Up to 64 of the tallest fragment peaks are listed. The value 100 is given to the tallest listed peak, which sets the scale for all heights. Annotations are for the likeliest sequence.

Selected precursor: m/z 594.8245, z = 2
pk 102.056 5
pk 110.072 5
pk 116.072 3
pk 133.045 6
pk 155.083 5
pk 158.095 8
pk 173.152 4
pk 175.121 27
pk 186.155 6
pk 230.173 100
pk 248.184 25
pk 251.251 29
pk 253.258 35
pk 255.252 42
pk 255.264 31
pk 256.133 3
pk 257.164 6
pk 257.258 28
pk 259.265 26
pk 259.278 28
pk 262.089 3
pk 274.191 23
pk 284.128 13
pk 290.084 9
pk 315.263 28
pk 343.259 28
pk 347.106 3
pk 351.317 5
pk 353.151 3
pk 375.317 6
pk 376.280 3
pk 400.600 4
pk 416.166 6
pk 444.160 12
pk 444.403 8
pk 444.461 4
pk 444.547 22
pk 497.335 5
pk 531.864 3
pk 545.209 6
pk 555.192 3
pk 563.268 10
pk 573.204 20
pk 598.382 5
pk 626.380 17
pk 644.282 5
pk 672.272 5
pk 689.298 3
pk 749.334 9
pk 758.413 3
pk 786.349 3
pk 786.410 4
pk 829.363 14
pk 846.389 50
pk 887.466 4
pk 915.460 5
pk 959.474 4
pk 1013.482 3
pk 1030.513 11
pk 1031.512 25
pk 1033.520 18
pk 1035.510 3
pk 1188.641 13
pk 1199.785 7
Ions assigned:
- imm. E, 102.056
- imm. C(cam), 133.045
- y1-17, 158.095
- y1, 175.121
- tag ion, 230.173
- y2-17, 257.164
- y2, 274.191
- internal PGE, 284.128
- a1, 315.263
- b1, 343.259
- internal GEC[+57.0215], 347.106
- internal PGEC[+57.0215], 444.160
- b3, 497.335
- y4, 563.268
- internal PGEC[+57.0215]E, 573.204
- a4, 598.382
- b4, 626.380
- internal PGEC[+57.0215]EV, 672.272
- y6, 749.334
- a5, 758.413
- b5, 786.410
- y7-17, 829.363
- y7, 846.389
- a6, 887.466
- b6, 915.460
- prec, 1188.641
Candidates: {"[+229.1629]-LPGEC[+57.0215]EVR": "strong, 90%"}
Modified residues: a TMT 6/10/11-plex tag on the N-terminus and carbamidomethylation on C5; Calculated mass: 1187.6171 Da; Explained intensity: 49%; Source protein: Vitellogenin (MGAL_10B083961, A0A8B6F3S5); Measured neutral mass: 1187.634 Da

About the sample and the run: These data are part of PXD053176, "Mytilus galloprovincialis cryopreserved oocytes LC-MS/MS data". Sample from Mytilus galloprovincialis. Proteolytic enzyme: trypsin. The instrument used was LTQ Orbitrap Elite.